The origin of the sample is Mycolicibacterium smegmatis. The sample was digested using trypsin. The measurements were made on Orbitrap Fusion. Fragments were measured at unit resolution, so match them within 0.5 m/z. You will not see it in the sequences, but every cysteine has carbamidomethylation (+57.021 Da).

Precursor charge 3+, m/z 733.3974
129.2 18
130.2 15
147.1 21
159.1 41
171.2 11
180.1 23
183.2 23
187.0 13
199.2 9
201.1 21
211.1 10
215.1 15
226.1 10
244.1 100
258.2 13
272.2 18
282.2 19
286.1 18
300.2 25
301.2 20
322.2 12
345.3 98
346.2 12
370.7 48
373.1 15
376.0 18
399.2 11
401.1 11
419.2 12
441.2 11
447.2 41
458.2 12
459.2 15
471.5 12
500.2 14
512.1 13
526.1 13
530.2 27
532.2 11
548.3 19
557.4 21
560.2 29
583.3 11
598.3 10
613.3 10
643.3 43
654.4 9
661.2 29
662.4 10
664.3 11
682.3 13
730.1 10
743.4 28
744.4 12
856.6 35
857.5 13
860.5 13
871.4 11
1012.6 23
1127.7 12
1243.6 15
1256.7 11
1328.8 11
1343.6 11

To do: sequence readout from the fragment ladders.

The precursor sits at m/z 733.3974 with charge 3+, so the neutral mass is 2197.170 Da.

y series, read from the C-terminus, beginning at water plus a proton (19.018):
y1 147.1: +128.1 = K/Q
y2 244.1: +97.0 = P
y3 345.3: +101.2 = T
y4 458.2: +112.9 = L/I
y5 557.4: +99.2 = V
y6 743.4: +186.0 = W
y7 856.6: +113.2 = L/I
y? 1012.6: +156.0 = possibly R, or G + V
y? 1127.7: +115.1 = D
y? 1256.7: +129.0 = E
Last y ion to whole peptide (MH+): 941.5 = unidentified residues

From a start of one proton (1.007), the b ions read from the N-terminal end:
b? 376.0: +375.0 = unidentified residues
b? 447.2: +71.2 = A
b? 560.2: +113.0 = L/I
b? 661.2: +101.0 = T
b? 871.4: +210.2 = possibly L/I + P
b? 1243.6: +372.2 = perhaps W + W

From b 871.4, y 1256.7 and the neutral mass: 71.1 = A
From b 1243.6, y 1012.6 and the neutral mass: 57.0 = G
From b 1243.6, y 856.6 and the neutral mass: 99.0 = V

Putting the steps together: [375.0]ALT[210.2]AEDGVLWVLTP(K/Q). This is not a full sequence. L is written for L/I.

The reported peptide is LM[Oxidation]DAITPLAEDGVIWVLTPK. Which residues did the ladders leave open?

The gap of 375.0 is LM[Oxidation]D, calculated 375.146.
The gap of 210.2 is PL, calculated 210.137.
Its calculated mass is 2197.170 Da, and the precursor gives 2197.170.

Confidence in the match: very high, 99%
Annotation: 147.1 -> y1, 159.1 -> imm. W, 226.1 -> y2-H2O, 244.1 -> y2, 345.3 -> y3, 376.0 -> b3, 419.2 -> a4, 441.2 -> y4-NH3, 447.2 -> b4, 458.2 -> y4, 557.4 -> y5, 560.2 -> b5, 613.3 -> b12-H2O^2+, 643.3 -> b6-H2O, 661.2 -> b6, 662.4 -> b6 isotope, 664.3 -> y12^2+, 743.4 -> y6, 744.4 -> y6 isotope, 856.6 -> y7, 857.5 -> y7 isotope, 871.4 -> b8, 1012.6 -> y9, 1127.7 -> y10, 1243.6 -> b12, 1256.7 -> y11